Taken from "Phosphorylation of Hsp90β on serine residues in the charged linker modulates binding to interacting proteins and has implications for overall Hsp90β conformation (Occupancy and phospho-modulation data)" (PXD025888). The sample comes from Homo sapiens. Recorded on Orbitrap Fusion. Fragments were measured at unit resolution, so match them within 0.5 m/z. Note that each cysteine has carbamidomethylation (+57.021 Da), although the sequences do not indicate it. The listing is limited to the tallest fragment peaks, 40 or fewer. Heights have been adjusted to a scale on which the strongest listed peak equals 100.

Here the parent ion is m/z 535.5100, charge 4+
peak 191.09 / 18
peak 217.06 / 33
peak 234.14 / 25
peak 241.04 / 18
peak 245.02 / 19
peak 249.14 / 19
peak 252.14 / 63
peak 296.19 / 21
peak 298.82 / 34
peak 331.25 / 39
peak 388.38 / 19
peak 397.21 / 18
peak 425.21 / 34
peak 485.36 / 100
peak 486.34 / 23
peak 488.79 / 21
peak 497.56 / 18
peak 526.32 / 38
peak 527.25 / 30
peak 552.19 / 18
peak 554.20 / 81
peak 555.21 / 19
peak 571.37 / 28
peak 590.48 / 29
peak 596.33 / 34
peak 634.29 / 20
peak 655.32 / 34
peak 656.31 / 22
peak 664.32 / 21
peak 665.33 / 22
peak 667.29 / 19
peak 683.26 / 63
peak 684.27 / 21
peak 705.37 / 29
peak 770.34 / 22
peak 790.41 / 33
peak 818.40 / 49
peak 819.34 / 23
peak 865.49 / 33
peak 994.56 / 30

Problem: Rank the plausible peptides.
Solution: R(+10.01)EEEEEDAFEDEK(+8.01)PPK(+8.01)K(+8.01) - very high, 98%

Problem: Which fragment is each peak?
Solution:
- b2, 296.19
- y3, 388.38
- a3, 397.21
- b3, 425.21
- y4, 485.36
- y4 isotope, 486.34
- y8-H2O++, 488.79
- b4, 554.20
- b4 isotope, 555.21
- y9++, 571.37
- a5 or y11-H2O++, 655.32
- y11++, 664.32
- b5-H2O, 665.33
- b5, 683.26
- b5 isotope, 684.27
- y7, 865.49
- y8, 994.56

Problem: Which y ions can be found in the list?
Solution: y3, y4, y7, y8, y9 and y11.

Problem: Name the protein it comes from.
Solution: DNA repair protein complementing XP-C cells (XPC, Q01831), residues 29 to 45.

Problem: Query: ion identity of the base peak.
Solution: mz=485.36; ion=y4; description=the last 4 residues (PPKK), charge 1+